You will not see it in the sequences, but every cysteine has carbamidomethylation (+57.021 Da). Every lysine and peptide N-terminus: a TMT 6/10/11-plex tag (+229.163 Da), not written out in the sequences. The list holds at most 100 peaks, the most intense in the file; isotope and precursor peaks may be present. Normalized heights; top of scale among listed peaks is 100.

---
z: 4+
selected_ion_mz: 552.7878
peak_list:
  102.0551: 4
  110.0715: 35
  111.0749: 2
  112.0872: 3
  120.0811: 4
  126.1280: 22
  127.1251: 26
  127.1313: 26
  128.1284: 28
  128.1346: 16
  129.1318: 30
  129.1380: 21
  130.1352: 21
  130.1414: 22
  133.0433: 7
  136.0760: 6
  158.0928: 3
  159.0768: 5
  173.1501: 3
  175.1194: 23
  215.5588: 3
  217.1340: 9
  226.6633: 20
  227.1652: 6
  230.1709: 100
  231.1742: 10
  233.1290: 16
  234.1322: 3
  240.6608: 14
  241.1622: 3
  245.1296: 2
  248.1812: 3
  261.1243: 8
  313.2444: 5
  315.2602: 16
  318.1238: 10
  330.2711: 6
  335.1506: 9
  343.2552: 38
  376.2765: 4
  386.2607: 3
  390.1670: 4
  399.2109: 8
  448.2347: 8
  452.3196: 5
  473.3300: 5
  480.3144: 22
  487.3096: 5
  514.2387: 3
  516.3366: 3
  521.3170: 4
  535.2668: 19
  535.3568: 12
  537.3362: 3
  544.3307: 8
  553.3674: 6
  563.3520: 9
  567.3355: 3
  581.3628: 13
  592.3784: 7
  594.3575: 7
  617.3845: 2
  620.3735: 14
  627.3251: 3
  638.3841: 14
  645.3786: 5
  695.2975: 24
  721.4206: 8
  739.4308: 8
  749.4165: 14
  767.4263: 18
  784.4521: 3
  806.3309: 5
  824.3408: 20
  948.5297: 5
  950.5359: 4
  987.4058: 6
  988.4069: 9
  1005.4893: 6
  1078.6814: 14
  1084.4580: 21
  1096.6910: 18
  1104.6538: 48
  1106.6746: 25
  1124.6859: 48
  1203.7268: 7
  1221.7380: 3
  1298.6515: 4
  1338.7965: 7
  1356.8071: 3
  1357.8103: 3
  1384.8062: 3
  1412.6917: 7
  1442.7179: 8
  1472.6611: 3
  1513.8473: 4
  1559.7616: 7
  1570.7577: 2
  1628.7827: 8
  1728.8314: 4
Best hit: IHTGEKPYECSLCR [99%]
Mods: only the fixed ones
Theoretical neutral mass: 2207.1233 Da
Precursor error: -0.5 ppm
Matched intensity: 76%
Bonds covered: 13 of 13
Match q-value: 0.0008
From protein: Zinc finger protein 84 (ZNF84, P51523)
Organism: Homo sapiens
Precursor neutral mass: 2207.122 Da
Order taken from the database: none
Fragment matches: 230.1709 whole tag, 1124.6859 b6, 343.2552 b1, 110.0715 H immonium, 129.1318 tag reporter, 128.1284 tag reporter, 127.1313 tag reporter, 127.1251 tag reporter, 1106.6746 b6-H2O, 695.2975 y5, 175.1194 y1, 480.3144 b2, 126.1280 tag reporter, 130.1414 tag reporter, 130.1352 tag reporter, 1084.4580 y8, 129.1380 tag reporter, 824.3408 y6, 535.2668 y4, 767.4263 b5, 1096.6910 a6, 128.1346 tag reporter, 233.1290 PY-CO internal, 315.2602 a1, 240.6608 b2(2+), 620.3735 b4-H2O, 638.3841 b4, 749.4165 b5-H2O, 581.3628 b3, 318.1238 y2-NH3, 231.1742 whole tag isotope, 563.3520 b3-H2O, 335.1506 y2, 261.1243 PY internal, 739.4308 a5, 544.3307 GEK internal, 448.2347 y3, 1203.7268 b7-H2O, 133.0433 C(cam) immonium, 987.4058 y7, 136.0760 Y immonium, 487.3096 EK internal, 159.0768 TG internal, 806.3309 y6-H2O, 645.3786 TGEK internal, 452.3196 a2, 390.1670 PYE internal, 1513.8473 b9, 1728.8314 y12, 102.0551 E immonium, 241.1622 b2(2+) isotope, 1221.7380 b7, 158.0928 y1-NH3, 1357.8103 a8 isotope, 1356.8071 a8, 112.0872 R-NH3 immonium, 1384.8062 b8, 234.1322 PY-CO internal isotope, 1570.7577 y10, 111.0749 H immonium isotope

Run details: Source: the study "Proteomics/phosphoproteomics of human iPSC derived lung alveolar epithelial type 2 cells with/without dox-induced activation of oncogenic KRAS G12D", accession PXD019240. The sample originates from Homo sapiens. Conditions of this sample: strain: iPSC line with NKX2-1 GFP and SFTPC tdTomato reporters; material: iPSC-derived alveolar epithelial type 2 cells; genotype: doxycycline-inducible KRAS G12D in AAVS1; extract: whole proteome; tmt mix: doxycycline vs vehicle. Proteins were proteolysed with trypsin. For these measurements the instrument was Q Exactive HF-X. Fragment peaks have been charge-reduced to 1+ wherever their charge could be determined.